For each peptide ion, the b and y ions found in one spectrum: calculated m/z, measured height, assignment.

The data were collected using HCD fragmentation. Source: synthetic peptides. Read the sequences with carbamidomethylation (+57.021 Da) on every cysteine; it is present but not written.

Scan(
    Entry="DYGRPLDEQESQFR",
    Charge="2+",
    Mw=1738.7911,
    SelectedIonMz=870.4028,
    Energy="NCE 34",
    mz_values=np.array([175.119, 279.098, 322.187, 336.119, 450.246, 492.220, 537.278, 537.746, 602.267, 624.796, 666.321, 702.357, 702.847, 731.358, 794.379, 812.889, 817.384, 923.422, 946.427, 1038.449, 1074.485, 1151.533, 1203.528, 1248.585, 1290.560, 1418.618, 1565.687]),
    intensity_values=np.array([24, 7, 6, 2, 2, 22, 19, 2, 2, 8, 5, 13, 2, 4, 12, 100, 31, 45, 9, 13, 4, 3, 9, 63, 6, 7, 5]),
    label=["y1", "b2", "y2", "b3", "y3", "b4", "y4", "b9^2+", "b10^2+", "y10^2+", "y5", "b6", "y11^2+", "y12^2+", "y6", "y13^2+", "b7", "y7", "b8", "y8", "b9", "y9", "b10", "y10", "b11", "b12", "b13"]
)

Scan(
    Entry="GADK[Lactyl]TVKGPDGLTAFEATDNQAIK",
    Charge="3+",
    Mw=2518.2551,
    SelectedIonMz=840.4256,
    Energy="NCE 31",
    mz_values=np.array([129.066, 147.113, 230.150, 244.093, 260.197, 273.132, 287.171, 331.234, 444.209, 459.293, 495.249, 545.257, 549.775, 568.783, 573.336, 604.301, 644.325, 656.841, 688.362, 692.359, 765.894, 772.420, 789.410, 829.441, 830.415, 860.447, 865.933, 874.429, 916.457, 938.476, 989.490, 1030.992, 1038.534, 1041.521, 1095.021, 1098.543, 1136.558, 1187.082, 1207.595, 1211.627, 1308.643, 1312.674, 1383.711, 1478.749, 1530.780, 1946.934]),
    intensity_values=np.array([11, 57, 1, 18, 13, 1, 1, 20, 19, 23, 12, 17, 6, 4, 44, 5, 10, 15, 31, 3, 1, 4, 66, 19, 5, 100, 1, 5, 3, 8, 99, 1, 4, 23, 1, 11, 64, 1, 19, 9, 14, 11, 9, 1, 1, 2]),
    label=["b2", "y1", "y4^2+", "b3", "y2", "b5^2+", "y5^2+", "y3", "b4", "y4", "y9^2+", "b5", "b11^2+", "y10^2+", "y5", "y11^2+", "b6", "b13^2+", "y6", "b14^2+", "b15^2+", "b7", "y7", "b8", "b16^2+", "y8", "b17^2+", "y17^2+", "b18^2+", "y18^2+", "y9", "b20^2+", "y20^2+", "b10", "b21^2+", "b11", "y10", "b23^2+", "y11", "b12", "y12", "b13", "b14", "y14", "b15", "b19"]
)

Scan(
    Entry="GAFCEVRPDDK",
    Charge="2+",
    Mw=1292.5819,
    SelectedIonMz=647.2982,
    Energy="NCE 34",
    mz_values=np.array([129.066, 147.113, 262.140, 276.134, 377.167, 436.165, 474.219, 509.735, 565.208, 583.269, 618.788, 630.321, 664.276, 729.389, 820.377, 858.432, 917.430, 1018.462, 1032.457, 1147.484, 1165.531]),
    intensity_values=np.array([10, 27, 68, 15, 2, 3, 29, 34, 4, 47, 10, 35, 2, 54, 24, 69, 2, 100, 53, 22, 30]),
    label=["b2", "y1", "y2", "b3", "y3", "b4", "y4", "y8^2+", "b5", "y9^2+", "y10^2+", "y5", "b6", "y6", "b7", "y7", "b8", "y8", "b9", "b10", "y9"]
)

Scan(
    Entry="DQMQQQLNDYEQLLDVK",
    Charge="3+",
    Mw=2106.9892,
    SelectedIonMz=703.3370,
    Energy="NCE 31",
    mz_values=np.array([147.113, 244.093, 246.181, 361.208, 375.133, 474.292, 503.192, 504.274, 587.376, 631.250, 715.435, 759.309, 803.410, 844.477, 872.393, 986.436, 1007.541, 1101.463, 1122.568, 1236.611]),
    intensity_values=np.array([100, 90, 54, 42, 21, 29, 25, 10, 25, 32, 20, 24, 1, 32, 9, 1, 18, 1, 4, 12]),
    label=["y1", "b2", "y2", "y3", "b3", "y4", "b4", "y8^2+", "y5", "b5", "y6", "b6", "y13^2+", "y7", "b7", "b8", "y8", "b9", "y9", "y10"]
)

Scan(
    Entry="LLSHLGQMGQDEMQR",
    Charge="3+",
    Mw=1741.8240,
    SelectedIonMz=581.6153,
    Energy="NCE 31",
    mz_values=np.array([175.119, 217.613, 227.175, 282.134, 303.178, 314.207, 339.647, 375.219, 403.677, 432.187, 434.218, 440.739, 451.266, 469.250, 497.708, 563.261, 590.248, 590.793, 621.372, 646.790, 678.288, 715.319, 749.430, 758.835, 806.346, 863.368, 880.471, 937.492, 994.408, 1179.488, 1292.572]),
    intensity_values=np.array([47, 2, 18, 3, 23, 1, 5, 11, 4, 3, 35, 1, 15, 15, 2, 100, 1, 2, 8, 2, 85, 12, 55, 8, 27, 50, 8, 11, 17, 7, 5]),
    label=["y1", "y3^2+", "b2", "y4^2+", "y2", "b3", "y5^2+", "b7^2+", "y6^2+", "y7^2+", "y3", "b8^2+", "b4", "b9^2+", "y8^2+", "y4", "y10^2+", "b11^2+", "b6", "y11^2+", "y5", "y12^2+", "b7", "y13^2+", "y6", "y7", "b8", "b9", "y8", "y10", "y11"]
)